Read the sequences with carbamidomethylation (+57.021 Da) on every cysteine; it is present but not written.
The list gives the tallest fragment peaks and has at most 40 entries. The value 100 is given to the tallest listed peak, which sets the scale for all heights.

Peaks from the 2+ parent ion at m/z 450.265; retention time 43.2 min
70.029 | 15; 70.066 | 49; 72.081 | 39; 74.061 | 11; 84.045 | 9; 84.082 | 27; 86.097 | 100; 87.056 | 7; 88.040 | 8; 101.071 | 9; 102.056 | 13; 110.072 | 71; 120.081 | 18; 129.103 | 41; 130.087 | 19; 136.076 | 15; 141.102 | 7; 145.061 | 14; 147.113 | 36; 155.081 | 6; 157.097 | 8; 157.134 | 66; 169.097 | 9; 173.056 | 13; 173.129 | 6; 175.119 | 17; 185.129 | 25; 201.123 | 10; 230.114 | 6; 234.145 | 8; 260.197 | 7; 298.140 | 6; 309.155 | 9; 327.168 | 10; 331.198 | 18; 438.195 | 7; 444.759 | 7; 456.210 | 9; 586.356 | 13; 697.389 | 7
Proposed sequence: AIEPTQIK
Assignment confidence: very likely, 95%
Theoretical neutral mass: 898.5124 Da; Intensity explained: 60%; Residues the ladder does not order: A1-I2, P4-Q6
Peak annotations: 147.11 (y1 +K) | 260.20 (y2 +I) | 586.36 (y5 +PTQ) | 185.13 (b2 +AI) | 129.10 (y1-H2O) | 130.09 (y1-NH3) | 697.39 (y6-H2O) | 157.13 (a2) | 230.11 (int(TQ)) | 309.16 (int(PTQ-H2O)) | 327.17 (int(PTQ)) | 456.21 (int(EPTQ)) | 70.07 (imm P) | 74.06 (imm T) | 84.05 (imm E-H2O) | 84.08 (imm K-NH3) | 86.10 (imm L/I) | 101.07 (imm Q) | 102.06 (imm E)

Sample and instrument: Species in the dataset: Caenorhabditis elegans and Homo sapiens. Proteolytic enzyme: trypsin. The instrument was Q Exactive HF, and the fragmentation method was HCD.